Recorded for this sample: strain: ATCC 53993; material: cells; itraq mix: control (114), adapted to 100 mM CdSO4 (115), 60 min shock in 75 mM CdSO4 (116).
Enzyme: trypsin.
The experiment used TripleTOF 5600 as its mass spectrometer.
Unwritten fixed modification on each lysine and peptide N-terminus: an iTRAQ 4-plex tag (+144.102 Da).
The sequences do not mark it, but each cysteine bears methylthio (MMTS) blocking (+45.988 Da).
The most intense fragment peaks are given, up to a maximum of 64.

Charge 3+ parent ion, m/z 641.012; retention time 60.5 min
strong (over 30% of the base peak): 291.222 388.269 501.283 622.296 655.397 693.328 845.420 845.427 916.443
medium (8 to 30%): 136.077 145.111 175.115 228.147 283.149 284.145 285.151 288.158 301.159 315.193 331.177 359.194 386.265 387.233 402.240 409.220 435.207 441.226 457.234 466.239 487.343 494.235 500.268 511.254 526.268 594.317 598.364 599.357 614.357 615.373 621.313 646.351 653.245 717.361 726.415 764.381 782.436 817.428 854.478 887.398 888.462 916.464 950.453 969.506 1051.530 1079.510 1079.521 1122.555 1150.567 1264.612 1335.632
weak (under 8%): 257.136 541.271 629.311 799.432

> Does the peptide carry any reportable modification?
No, none.

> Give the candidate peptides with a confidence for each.
TRDEAQAYANAVVPK 0.99

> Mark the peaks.
388.269: y2 | 487.343: y3 | 717.361: b5 | 845.420: b6 | 916.464: b7 | 1079.521: b8 | 1150.567: b9 | 1264.612: b10 | 1335.632: b11 | 500.268: b3-NH3 | 629.311: b4-NH3 | 817.428: a6 | 888.462: a7 | 1051.530: a8 | 136.077: imm(Y) | 145.111: tag ion

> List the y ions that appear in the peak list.
y2 and y3.